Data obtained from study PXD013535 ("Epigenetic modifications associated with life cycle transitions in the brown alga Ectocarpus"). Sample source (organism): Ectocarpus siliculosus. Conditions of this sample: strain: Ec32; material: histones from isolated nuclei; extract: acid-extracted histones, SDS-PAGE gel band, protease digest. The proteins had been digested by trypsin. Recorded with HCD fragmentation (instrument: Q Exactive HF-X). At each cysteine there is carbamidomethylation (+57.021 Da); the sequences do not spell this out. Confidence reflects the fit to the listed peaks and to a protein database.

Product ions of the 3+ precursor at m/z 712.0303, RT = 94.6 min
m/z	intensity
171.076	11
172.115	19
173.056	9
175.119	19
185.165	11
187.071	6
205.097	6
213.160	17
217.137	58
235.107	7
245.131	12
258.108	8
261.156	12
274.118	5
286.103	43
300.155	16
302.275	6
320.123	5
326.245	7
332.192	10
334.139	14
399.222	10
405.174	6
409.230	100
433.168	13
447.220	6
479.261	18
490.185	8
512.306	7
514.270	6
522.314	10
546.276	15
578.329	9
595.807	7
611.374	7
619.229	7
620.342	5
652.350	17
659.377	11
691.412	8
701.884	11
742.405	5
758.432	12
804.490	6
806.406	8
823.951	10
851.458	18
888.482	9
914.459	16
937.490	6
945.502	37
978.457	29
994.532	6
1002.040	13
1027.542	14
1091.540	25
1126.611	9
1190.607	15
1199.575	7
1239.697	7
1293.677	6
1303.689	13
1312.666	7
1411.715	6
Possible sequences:
* [+42.0106]-AGDFGELVLVLGDM[+15.9949]HIPHR (99%)
PTMs: acetylation on the N-terminus and oxidation on M14
Chemical formula: C95H148N26O28S
Monoisotopic mass: 2133.0677 Da
Mass error: +0.6 ppm
Protein's organism: Ectocarpus siliculosus
Measured neutral mass: 2133.069 Da
Stretches of unproven order: A1-G2, G5-E6, G12-D13, P17-H18
Peak annotations:
171.076,b2
173.056,internal-GD
175.119,y1
185.165,internal-LV-CO
187.071,internal-GE
205.097,internal-FG
213.160,internal-LV
258.108,a3
286.103,b3
300.155,internal-GEL
320.123,internal-GDF
326.245,internal-LVL
334.139,internal-FGE
399.222,internal-GELV
405.174,a4
409.230,y3
433.168,b4
447.220,internal-FGEL
522.314,y4
546.276,y9++
595.807,y10++
619.229,b6
652.350,y11++
659.377,y5
701.884,y12++
742.405,y6-CH4SO
758.432,y13++
806.406,y6
851.458,y15++
914.459,y8-CH4SO
978.457,y8
1027.542,y9-CH4SO
1091.540,y9
1126.611,y10-CH4SO
1190.607,y10
1239.697,y11-CH4SO
1303.689,y11
1411.715,b14-CH4SO
Apparently also in the isolation window: MLNEDELRESILLVFANK, 3+, precursor 712.05. Ions: b2 245.131, y2 261.156, y3 332.192, y4 479.261, y5 578.329, y6 691.412